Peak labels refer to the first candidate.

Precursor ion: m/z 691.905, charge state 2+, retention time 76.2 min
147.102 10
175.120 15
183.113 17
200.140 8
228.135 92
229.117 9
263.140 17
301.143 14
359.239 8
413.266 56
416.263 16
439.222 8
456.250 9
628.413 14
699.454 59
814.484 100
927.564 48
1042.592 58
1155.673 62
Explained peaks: 175.120 is y_1 +R, 359.239 is y_3 +AI, 416.263 is y_4 +G, 628.413 is y_6 +VL, 699.454 is y_7 +A, 814.484 is y_8 +D, 927.564 is y_9 +I, 1042.592 is y_10 +D, 1155.673 is y_11 +L, 228.135 is b_2 +LN, 456.250 is b_4 +LD, 439.222 is b_4-NH3, 200.140 is a_2, 229.117 is internal-LD
Potential peptides:
#1 LNLDIDAVLGAIR (99%)
PTMs: none | Molecular formula: C61H107N17O19 | Matched intensity: 82% | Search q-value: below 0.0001

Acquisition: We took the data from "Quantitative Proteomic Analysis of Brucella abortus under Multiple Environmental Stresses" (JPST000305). Biological source: Brucella abortus. Experimental condition: strain: 104-M; material: cells. Proteins were subjected to digestion with trypsin. Instrument = Q Exactive.